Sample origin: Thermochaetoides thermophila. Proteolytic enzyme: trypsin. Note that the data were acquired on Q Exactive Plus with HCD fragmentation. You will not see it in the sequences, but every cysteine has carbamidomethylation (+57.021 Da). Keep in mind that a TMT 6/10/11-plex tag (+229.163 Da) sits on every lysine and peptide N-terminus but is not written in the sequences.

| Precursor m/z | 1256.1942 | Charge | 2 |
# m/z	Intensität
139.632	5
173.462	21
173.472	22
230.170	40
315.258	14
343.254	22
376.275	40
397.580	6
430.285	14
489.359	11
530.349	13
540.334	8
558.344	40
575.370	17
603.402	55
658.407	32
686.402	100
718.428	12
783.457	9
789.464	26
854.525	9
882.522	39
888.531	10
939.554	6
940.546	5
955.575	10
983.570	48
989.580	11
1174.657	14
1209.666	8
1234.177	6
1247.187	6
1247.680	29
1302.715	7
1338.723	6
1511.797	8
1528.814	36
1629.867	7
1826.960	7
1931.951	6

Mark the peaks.
y1 +K = 376.275, y2 +I = 489.359, y3 +N = 603.402, y4 +N(deam) = 718.428, y5 +A = 789.464, y6 +V = 888.531, y7 +T = 989.580, y9 +GQ = 1174.657, y10 +Q = 1302.715, y12 +PE = 1528.814, y13 +T = 1629.867, b1 +I = 343.254, b2 +S = 430.285, b3 +Q = 558.344, b4 +Q = 686.402, b5 +P = 783.457, b6 +V = 882.522, b7 +T = 983.570, b9 +PE = 1209.666, y12-NH3 = 1511.797, b3-H2O = 540.334, a1 = 315.258, a3 = 530.349, a4 = 658.407, a6 = 854.525, a7 = 955.575, p-H2O++ = 1247.187, p-NH3++ = 1247.680, whole tag = 230.170

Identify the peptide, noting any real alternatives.
ISQQPVTPEQGQTVAN(deam)NIK (99%)

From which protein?
GTP-binding protein rho1-like protein (CTHT_0013650, G0S1H8, Chaetomium thermophilum), residues 135 to 153.

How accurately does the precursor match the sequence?
Referenced to the computed m/z of 1256.1946, the error is -0.3 ppm.

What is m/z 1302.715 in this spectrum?
That's y10 at m/z 1302.715, in other words the last 10 residues (QGQTVANNIK), charge 1+.